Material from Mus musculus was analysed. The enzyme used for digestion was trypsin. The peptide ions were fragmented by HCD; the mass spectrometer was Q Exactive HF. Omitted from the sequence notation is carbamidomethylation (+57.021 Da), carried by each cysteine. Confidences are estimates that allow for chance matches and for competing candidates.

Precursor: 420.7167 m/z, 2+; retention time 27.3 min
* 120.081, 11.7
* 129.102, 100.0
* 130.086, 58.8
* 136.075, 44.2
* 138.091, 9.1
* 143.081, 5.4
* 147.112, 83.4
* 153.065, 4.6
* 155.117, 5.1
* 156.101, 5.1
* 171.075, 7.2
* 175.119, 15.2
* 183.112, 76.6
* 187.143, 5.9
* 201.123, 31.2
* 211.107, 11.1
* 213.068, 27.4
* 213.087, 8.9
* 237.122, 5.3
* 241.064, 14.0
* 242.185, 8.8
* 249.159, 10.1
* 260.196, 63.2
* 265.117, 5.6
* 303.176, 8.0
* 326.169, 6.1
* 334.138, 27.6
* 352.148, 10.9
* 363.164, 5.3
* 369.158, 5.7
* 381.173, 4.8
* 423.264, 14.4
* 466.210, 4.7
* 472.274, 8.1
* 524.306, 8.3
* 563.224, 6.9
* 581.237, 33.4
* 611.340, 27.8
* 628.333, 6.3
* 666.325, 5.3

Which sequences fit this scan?
GISCYLK
Reliability: very likely, 85%
Alternative assignments: none

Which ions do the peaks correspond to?
147.112 [y1] | 260.196 [y2] | 423.264 [y3] | 581.237 [b5] | 129.102 [y1-H2O] | 130.086 [y1-NH3] | 242.185 [y2-H2O] | 563.224 [b5-H2O] | 136.075 [imm. Y]

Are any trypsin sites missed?
It has none.